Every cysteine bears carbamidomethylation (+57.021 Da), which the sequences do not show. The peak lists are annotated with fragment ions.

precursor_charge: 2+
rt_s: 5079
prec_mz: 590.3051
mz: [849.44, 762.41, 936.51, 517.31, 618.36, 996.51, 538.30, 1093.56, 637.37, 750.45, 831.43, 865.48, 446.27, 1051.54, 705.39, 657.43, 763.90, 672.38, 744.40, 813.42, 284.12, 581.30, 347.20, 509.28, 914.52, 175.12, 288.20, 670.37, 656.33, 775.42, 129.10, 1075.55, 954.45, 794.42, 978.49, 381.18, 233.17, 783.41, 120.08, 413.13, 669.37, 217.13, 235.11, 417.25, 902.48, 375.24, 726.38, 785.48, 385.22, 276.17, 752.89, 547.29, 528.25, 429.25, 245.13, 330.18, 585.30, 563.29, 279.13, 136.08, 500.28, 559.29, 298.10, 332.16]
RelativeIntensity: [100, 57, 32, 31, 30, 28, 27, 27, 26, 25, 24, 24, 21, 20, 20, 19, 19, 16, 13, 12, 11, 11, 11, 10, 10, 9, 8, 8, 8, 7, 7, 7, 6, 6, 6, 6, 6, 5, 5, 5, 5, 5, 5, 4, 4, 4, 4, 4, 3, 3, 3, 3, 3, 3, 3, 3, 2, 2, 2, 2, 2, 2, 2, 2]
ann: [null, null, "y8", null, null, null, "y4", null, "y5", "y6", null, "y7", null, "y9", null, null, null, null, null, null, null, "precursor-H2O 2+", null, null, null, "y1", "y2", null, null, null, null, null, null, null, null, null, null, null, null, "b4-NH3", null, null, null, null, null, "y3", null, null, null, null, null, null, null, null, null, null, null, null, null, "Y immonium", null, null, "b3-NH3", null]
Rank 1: QDADLVYSLR
Confidence: 99%
Elemental formula: C51H82N14O18 | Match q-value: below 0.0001 | Measured neutral mass: 1178.596 Da
Probable co-eluting peptide: LFKPGEPFSGSTAVATR (3+), giving y2 276.17, y3 347.20, y4 446.27, y5 517.31, y6 618.36, y7 705.39, y8 762.41, y9 849.44, y10 996.51, y11 1093.56

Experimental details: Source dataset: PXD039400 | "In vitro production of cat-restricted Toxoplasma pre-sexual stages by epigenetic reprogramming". Species listed for the study: Homo sapiens and Toxoplasma gondii RH. Recorded for this sample: strain: RH AP2XII-1 mAID / AP2XI-2 mAID; material: infected human foreskin fibroblast cells; genotype: AP2XII-1 and AP2XI-2 conditional double knockdown (auxin-inducible degron); treatment: indole-3-acetic acid (AP2 depletion); time: 48 h; medium: DMEM with 10% fetal bovine serum. Digested with trypsin. MS used: Q Exactive HF.